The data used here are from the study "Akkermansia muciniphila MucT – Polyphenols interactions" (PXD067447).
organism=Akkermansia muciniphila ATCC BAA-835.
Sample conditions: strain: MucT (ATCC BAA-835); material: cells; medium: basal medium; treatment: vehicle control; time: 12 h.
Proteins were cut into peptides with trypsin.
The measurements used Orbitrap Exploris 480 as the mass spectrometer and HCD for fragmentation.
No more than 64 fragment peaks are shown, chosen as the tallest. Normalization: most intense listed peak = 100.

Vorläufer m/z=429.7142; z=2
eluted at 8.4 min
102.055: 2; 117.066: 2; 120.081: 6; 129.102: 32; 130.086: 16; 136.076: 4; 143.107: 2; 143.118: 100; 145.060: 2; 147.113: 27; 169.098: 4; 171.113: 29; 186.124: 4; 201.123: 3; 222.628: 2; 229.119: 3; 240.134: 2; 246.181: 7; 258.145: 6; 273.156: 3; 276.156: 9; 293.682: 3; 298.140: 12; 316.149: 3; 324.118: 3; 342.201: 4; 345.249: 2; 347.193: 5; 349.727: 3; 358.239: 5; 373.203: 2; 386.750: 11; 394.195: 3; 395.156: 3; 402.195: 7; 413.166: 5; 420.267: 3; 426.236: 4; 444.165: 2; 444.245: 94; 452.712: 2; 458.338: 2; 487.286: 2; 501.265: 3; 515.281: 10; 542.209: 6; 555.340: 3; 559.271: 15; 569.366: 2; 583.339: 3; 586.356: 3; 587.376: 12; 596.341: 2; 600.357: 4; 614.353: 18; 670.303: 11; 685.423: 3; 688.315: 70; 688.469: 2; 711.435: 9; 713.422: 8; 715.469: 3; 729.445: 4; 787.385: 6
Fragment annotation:
147.11  y1
276.16  y2
347.19  y3
444.25  y4
222.63  y4++
559.27  y5
688.32  y6
787.39  y7
394.20  y7++
171.11  b2
129.10  y1-H2O
130.09  y1-NH3
258.15  y2-H2O
426.24  y4-H2O
670.30  y6-H2O
143.12  a2
169.10  internal PA
201.12  internal VE-CO
229.12  internal VE
298.14  internal PAE
413.17  internal EDPA
102.06  immonium E
Candidates, best first:
  AVEDPAEK [near certain, 99%]
Formula: C36H59N9O15; Calculated monoisotopic mass: 857.4131 Da; Error: +0.9 ppm; Intensity explained: 71%; Bond coverage: 7 of 7; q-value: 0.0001; Protein: Carboxyl transferase (Amuc_0201, B2UM96); Protein positions: 450-457; Species: Akkermansia muciniphila; Residues whose order the peaks leave open: none
Probable co-eluting peptide: SGKEIVVK, charge 2, m/z 430.27; its peaks: b2 145.06, y2 246.18, b3 273.16, y3 345.25, b4 402.20, b5 515.28, y5 587.38, b6 614.35, b7 713.42, y6 715.47